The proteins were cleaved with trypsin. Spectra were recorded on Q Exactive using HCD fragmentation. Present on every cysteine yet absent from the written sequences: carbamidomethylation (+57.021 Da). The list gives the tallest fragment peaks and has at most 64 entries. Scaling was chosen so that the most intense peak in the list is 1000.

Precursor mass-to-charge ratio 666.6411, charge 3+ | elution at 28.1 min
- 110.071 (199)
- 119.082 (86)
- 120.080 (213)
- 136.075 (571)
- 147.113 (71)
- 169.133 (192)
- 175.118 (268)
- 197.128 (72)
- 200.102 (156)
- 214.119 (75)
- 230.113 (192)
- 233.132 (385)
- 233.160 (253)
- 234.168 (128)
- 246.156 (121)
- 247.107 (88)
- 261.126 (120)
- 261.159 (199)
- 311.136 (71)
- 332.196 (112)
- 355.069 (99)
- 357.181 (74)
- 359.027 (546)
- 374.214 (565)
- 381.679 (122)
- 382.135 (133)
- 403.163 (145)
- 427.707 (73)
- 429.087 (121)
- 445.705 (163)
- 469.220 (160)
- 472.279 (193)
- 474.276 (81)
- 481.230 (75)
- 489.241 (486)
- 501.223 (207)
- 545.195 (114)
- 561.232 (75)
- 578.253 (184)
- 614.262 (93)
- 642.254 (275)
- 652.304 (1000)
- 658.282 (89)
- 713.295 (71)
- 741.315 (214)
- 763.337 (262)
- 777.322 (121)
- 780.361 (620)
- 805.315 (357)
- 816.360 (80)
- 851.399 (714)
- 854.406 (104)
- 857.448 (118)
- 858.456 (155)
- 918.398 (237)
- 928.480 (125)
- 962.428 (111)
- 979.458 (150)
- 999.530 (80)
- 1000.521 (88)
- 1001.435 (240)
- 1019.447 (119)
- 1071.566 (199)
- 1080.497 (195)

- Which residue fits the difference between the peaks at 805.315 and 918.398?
  The match is leucine or isoleucine (L/I): gap 113.083, residue mass 113.084.

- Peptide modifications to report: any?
  Yes, oxidation on M1.

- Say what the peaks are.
  y(1) +R (175.118), y(2) +A (246.156), y(3) +Q (374.214), y(4) +D (489.241), y(5) +Y (652.304), y(6) +Q (780.361), y(7) +A (851.399), y(8) +Q (979.458), y(9) +T (1080.497), b(2) +M[+15.9949]L (261.126), b(5) +DEH (642.254), b(6) +Y (805.315), b(6)^2+ (403.163), b(7) +I (918.398), b(8) +T (1019.447), y(6)-NH3 (763.337), y(6)-H2O^2+ (381.679), y(8)-NH3 (962.428), y(8)-H2O^2+ (481.230), b(2)-CH4SO (197.128), b(5)-CH4SO (578.253), b(6)-CH4SO (741.315), b(7)-CH4SO (854.406), b(8)-H2O (1001.435), b(8)-H2O^2+ (501.223), a(2) (233.132), a(5) (614.262), a(6) (777.322), internal QA (200.102), internal TQ (230.113), internal DEH (382.135), internal DEHY (545.195), Imm-H (110.071), Imm-Y (136.075)

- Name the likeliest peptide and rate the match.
  M[+15.9949]LDEHYITQAQYDQAR, probability 99%

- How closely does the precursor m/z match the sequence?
  The deviation from the calculated m/z of 666.6389 is +3.3 ppm.

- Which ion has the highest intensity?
  You are looking at y(5) at m/z 652.304, which corresponds to the last 5 residues (YDQAR), charge 1+.

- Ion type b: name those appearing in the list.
  b2, b5, b6, b7 and b8.